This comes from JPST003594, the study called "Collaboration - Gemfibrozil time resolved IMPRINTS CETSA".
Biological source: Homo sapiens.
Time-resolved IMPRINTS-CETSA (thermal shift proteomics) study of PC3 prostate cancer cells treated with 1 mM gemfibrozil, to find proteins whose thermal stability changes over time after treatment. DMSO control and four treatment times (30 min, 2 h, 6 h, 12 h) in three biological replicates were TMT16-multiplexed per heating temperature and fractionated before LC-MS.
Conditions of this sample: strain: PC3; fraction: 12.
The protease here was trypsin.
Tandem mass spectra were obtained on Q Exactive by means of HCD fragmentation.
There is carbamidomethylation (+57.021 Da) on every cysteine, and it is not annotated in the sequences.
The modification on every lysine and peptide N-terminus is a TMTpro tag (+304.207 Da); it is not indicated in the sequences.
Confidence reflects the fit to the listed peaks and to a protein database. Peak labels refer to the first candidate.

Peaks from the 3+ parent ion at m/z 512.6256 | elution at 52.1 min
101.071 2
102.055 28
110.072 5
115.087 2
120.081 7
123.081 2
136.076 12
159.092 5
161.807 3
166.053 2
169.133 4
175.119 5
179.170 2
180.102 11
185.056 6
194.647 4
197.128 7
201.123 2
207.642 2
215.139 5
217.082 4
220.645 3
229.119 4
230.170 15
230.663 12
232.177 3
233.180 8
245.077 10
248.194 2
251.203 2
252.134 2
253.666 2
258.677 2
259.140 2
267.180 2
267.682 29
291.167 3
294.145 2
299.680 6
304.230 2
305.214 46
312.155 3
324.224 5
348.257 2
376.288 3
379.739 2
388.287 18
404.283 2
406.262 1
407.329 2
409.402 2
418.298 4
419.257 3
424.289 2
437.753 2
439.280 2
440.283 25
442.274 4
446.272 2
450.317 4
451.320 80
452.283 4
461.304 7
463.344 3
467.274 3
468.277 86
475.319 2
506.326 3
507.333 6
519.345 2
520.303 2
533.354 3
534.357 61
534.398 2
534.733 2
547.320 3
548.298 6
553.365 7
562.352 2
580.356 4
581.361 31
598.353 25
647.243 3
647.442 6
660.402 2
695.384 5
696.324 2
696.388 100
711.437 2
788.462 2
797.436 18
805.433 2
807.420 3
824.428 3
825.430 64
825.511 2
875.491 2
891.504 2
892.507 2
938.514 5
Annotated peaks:
mz,ion
451.32,y1
598.35,y2
299.68,y2^2
711.44,y3
468.28,b1
581.36,b2
696.39,b3
825.43,b4
938.51,b5
534.36,y2-CH4SO
267.68,y2-CH4SO^2
291.17,y2-NH3^2
647.44,y3-CH4SO
891.50,y5-CH4SO
807.42,b4-H2O
440.28,a1
553.37,a2
797.44,a4
201.12,internal LD-CO
217.08,internal DE-CO
229.12,internal LD
245.08,internal DE
102.06,Imm-E
136.08,Imm-Y
305.21,intact tag
ID: YLDELM[+15.9949]K
Chance of being right: 0.99
PTMs: oxidation on M6
Elemental formula: C57[13C]14H116N10[15N]4O20S
Monoisotopic mass: 1534.8562 Da
Precursor mass error: -0.8 ppm
Explained intensity: 71%
Bond coverage: 6 of 6
Organism: Homo sapiens
Precursor neutral mass: 1534.855 Da
Probably mixed in: NELSGALTGLTR/3 at m/z 512.63, with y1 175.12, y4 446.27, y5 547.32, b2 548.30, y6 660.40, y8 788.46, b5 805.43, y9 875.49